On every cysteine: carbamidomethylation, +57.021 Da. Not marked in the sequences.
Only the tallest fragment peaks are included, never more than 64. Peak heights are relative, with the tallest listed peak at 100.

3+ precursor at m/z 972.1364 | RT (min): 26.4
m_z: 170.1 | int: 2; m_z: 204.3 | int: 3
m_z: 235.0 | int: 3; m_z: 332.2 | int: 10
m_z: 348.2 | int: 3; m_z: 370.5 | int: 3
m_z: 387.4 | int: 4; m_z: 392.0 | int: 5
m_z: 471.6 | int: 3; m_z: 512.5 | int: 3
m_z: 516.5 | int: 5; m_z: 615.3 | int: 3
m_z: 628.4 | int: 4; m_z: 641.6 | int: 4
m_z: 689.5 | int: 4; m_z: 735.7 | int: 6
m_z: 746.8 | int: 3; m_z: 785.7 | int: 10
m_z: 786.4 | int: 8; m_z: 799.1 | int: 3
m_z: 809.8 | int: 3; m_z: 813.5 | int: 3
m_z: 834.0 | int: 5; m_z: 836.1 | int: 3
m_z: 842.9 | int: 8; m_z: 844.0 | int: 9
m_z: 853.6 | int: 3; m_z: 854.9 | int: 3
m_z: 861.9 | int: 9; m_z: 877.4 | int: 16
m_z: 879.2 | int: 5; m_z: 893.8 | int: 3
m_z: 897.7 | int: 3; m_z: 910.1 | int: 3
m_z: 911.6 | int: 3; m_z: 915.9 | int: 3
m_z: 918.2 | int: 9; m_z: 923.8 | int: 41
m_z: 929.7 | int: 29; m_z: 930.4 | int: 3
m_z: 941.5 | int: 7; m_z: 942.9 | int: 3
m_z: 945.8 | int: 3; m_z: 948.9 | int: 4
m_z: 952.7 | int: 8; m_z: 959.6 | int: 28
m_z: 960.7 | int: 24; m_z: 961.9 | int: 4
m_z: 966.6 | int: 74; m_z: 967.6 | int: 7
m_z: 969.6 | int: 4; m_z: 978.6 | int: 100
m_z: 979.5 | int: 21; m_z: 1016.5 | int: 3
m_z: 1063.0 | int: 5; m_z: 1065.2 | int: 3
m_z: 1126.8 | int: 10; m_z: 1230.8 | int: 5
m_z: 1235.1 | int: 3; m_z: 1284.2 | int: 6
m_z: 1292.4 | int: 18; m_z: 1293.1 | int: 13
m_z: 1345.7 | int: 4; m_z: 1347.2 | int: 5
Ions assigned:
| m/z | ion |
|---|---|
| 978.6 | b18++ |
| 966.6 | parent-H2O+++ |
| 923.8 | b26+++ |
| 959.6 | y9 |
| 1292.4 | b24++ |
| 877.4 | y24+++ |
| 1126.8 | b21++ |
| 332.2 | y3 |
| 785.7 | y15++ |
| 844.0 | b15++ |
| 861.9 | b24+++ |
| 952.7 | b9 |
| 941.5 | y9-H2O |
| 1230.8 | b11 |
| 1345.7 | b12 |
Plausible peptides:
* GIDENGRPIYDDANRPGDPAKSEDGKK, probability 0.90
Calculated monoisotopic mass: 2913.3853 Da; Precursor error: +0.7 ppm; Intensity explained: 57%; Bond coverage: 9 of 26; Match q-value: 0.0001; Observed mass: 2913.387 Da; Residues the ladder does not order: G1-D3, E4-I9, Y10-D11, A13-R15, P16-D18, P19-K21, S22-D24, G25-K26

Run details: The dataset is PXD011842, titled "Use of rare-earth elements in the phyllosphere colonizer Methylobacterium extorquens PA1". The biological source of the sample is Methylorubrum extorquens PA1. Conditions of this sample: strain: PA1; material: bacterial cells; setting: in planta (Arabidopsis thaliana phyllosphere). The protease used was trypsin. Precursors were fragmented using HCD; instrument: Orbitrap Fusion. The fragment scans are low resolution (about ±0.5 m/z).